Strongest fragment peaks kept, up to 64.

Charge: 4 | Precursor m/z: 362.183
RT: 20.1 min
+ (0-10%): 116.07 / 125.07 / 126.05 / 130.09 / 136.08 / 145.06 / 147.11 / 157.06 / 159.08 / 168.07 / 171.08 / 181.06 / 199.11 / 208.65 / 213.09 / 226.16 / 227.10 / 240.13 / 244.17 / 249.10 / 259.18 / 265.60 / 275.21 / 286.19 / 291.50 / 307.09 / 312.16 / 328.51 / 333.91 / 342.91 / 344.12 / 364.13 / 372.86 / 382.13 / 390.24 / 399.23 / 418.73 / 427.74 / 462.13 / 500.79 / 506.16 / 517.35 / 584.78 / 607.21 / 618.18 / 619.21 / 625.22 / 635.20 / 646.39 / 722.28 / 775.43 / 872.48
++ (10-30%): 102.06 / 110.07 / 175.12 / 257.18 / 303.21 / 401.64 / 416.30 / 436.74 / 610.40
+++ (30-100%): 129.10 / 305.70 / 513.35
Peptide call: NPENHEDPPLKR, confident, 99%
Chemical formula: C61H96N20O21; Matched intensity: 55%; Cleavages seen: 6 of 11; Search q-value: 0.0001; Protein match: tRNA (guanine(37)-N(1))-methyltransferase (TRMT5, Q32P41); Protein's organism: Homo sapiens; Neutral mass: 1444.703 Da
Identified fragments: {"Imm-E": 102.06, "Imm-H": 110.07, "y1": 175.12, "internal PE-28": 199.11, "y3^2": 208.65, "internal DP": 213.09, "internal PE": 227.10, "y4^2": 257.18, "y2-17": 286.19, "y2": 303.21, "y5^2": 305.70, "internal HED-18": 364.13, "internal HED": 382.13, "y3": 416.30, "y7-18^2": 418.73, "y7^2": 427.74, "y4": 513.35, "y5": 610.40, "internal PENHED": 722.28}

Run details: Source organism: Homo sapiens. Sample conditions: strain: VCaP; material: prostate cancer cell line. Protein cleavage by trypsin. Measured on Q Exactive Plus (HCD).